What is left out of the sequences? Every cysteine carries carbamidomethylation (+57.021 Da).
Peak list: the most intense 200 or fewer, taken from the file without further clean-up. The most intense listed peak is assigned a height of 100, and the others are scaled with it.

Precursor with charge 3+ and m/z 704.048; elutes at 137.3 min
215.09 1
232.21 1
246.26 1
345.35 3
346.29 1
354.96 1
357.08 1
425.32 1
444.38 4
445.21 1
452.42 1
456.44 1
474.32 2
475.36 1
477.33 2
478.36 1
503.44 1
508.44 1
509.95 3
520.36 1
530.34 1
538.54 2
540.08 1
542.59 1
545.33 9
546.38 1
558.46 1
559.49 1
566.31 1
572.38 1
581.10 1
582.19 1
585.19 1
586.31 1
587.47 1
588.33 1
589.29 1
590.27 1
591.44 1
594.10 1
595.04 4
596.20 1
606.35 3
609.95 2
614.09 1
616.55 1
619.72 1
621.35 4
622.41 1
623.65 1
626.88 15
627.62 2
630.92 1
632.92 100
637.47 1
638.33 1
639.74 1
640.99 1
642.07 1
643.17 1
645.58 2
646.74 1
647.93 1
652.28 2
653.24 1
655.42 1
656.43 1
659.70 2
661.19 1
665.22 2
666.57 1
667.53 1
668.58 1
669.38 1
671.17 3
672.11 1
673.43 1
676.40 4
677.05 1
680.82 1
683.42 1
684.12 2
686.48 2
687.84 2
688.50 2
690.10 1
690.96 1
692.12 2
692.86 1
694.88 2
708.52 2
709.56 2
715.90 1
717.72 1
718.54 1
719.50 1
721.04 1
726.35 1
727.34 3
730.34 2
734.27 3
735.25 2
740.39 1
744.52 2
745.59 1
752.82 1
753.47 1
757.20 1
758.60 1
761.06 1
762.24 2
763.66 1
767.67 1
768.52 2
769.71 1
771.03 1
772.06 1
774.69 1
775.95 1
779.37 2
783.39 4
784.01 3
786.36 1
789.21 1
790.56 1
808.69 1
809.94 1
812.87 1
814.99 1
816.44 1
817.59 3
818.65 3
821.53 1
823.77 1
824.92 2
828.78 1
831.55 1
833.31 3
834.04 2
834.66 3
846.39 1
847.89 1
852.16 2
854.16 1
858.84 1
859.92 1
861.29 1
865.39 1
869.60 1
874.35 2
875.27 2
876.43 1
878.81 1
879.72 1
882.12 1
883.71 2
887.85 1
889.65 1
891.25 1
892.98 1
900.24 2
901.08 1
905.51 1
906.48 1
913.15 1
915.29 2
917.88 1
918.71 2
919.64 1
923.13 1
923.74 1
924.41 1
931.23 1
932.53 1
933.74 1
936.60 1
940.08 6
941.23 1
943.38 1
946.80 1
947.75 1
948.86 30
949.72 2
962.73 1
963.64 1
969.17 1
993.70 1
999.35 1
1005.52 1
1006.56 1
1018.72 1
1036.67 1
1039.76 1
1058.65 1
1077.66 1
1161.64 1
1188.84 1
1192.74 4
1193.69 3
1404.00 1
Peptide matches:
1. VDPYLRPLYDGLYTVLGR	almost certain
Molecular formula: C99H152N24O27 | Calculated monoisotopic mass: 2109.1259 Da | Intensity explained: 42% | Cleavages seen: 8 of 17 | From protein: PhoH-like protein (phoH, A0A0H3KCZ9) | Order taken from the database: V1-D2, L5-G11, L16-R18
Assigned peaks:
632.92: y(16)(3+)
948.86: y(16)(2+)
545.33: y(5)
783.39: b(13)(2+)
444.38: y(4)
818.65: y(14)(2+)
345.35: y(3)
900.24: y(15)(2+)
708.52: y(6)
883.71: b(15)(2+)
645.58: b(11)(2+)
834.04: b(14)(2+)
546.38: y(5) 13C
445.21: y(4) 13C

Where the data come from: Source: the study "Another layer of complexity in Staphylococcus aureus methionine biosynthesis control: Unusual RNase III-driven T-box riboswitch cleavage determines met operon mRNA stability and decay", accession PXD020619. Sample origin: Staphylococcus aureus subsp. aureus str. Newman. Conditions of this sample: strain: Newman; material: cells; medium: chemically defined medium without methionine; treatment: methionine addition after methionine deprivation; dose: 10 mM methionine; time: 240 min after methionine addition; method: Orbitrap Elite, label-free. Digestion was done with trypsin. Fragment ions were generated by CID. Low-resolution MS/MS; allow 0.5 m/z on fragment masses.